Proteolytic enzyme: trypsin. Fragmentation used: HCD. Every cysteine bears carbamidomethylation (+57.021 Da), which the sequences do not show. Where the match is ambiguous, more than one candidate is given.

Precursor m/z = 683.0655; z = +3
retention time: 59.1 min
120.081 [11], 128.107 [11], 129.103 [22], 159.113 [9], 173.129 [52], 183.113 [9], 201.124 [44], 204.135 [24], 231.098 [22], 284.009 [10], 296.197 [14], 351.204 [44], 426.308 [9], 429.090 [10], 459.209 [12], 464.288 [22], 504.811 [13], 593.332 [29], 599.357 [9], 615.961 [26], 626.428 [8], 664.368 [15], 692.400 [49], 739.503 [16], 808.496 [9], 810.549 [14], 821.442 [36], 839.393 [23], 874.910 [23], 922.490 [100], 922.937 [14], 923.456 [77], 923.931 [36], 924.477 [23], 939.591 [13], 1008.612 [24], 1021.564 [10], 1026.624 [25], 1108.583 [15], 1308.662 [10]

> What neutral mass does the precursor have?
Using (m/z − 1.00728) × 3, the mass is 2046.175 Da.

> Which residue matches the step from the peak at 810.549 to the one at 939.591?
Difference 129.042, in line with glutamate (E) (residue mass 129.043).

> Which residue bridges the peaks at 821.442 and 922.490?
Observed difference: 101.048. Matching residue: threonine (T). Residue mass: 101.048.

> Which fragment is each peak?
204.135 = y2, 351.204 = y3, 464.288 = y4, 593.332 = y5, 692.400 = y6, 821.442 = y7, 922.490 = y8, 1021.564 = y9, 1108.583 = y10, 1308.662 = y12, 201.124 = b2, 626.428 = b6, 810.549 = b8, 939.591 = b9, 1026.624 = b10, 129.103 = y1-H2O, 183.113 = b2-H2O, 296.197 = b3-H2O, 1008.612 = b10-H2O, 504.811 = b10-H2O++, 173.129 = a2, 231.098 = int(TE), 426.308 = int(LAKL), 459.209 = int(TEVE), 120.081 = imm(F)

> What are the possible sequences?
VTLAKLLAESVTEVEIFGK
Estimated confidence: near certain, 99%

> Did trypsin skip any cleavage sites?
Cleavage did not occur after K5; the total is 1.